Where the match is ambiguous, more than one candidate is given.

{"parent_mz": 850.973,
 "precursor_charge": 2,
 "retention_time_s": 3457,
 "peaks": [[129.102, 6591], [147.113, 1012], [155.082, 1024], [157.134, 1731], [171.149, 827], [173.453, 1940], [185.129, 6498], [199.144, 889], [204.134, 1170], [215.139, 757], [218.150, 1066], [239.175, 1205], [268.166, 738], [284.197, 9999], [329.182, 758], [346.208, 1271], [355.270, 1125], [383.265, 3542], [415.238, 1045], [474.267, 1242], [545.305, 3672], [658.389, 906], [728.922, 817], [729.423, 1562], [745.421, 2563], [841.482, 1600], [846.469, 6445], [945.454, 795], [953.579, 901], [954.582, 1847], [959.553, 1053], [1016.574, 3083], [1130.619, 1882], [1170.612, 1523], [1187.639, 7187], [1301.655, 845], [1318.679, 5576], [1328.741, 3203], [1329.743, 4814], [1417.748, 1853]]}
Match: ALVVMGNGITSIAQQAK, probability 0.99
Mods: none | Calculated monoisotopic mass: 1699.9291 Da | Explained intensity: 77% | Backbone bonds with an ion: 15 of 16 | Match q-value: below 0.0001 | Protein match: Formate dehydrogenase, subunit alpha FdhA (fdhA2, A0AA86E0M0) | Location: 466-482 | Residues the ladder does not order: A1-L2
Ion assignments: 284.197 [b3]; 1187.639 [y12]; 129.102 [y1-18]; 185.129 [b2]; 846.469 [y8]; 1318.679 [y13]; 545.305 [y5]; 383.265 [b4]; 1016.574 [y10]; 745.421 [y7]; 1130.619 [y11]; 1417.748 [y14]; 157.134 [a2]; 1170.612 [y12-17]; 346.208 [y3]; 474.267 [y4]; 355.270 [a4]; 218.150 [y2]; 959.553 [y9]; 147.113 [y1]; 658.389 [y6]; 199.144 [int VV]; 1301.655 [y13-17]; 171.149 [int VV-28]; 329.182 [y3-17]; 215.139 [int IT]

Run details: Species in the dataset: Sulfurospirillum multivorans and Sulfurospirillum cavolei NBRC 109482. Sample conditions: material: cells; extract: crude extract, short SDS gel cleanup. Peptides were generated by digestion with trypsin. The spectra come from Orbitrap Fusion, and fragmentation was by HCD.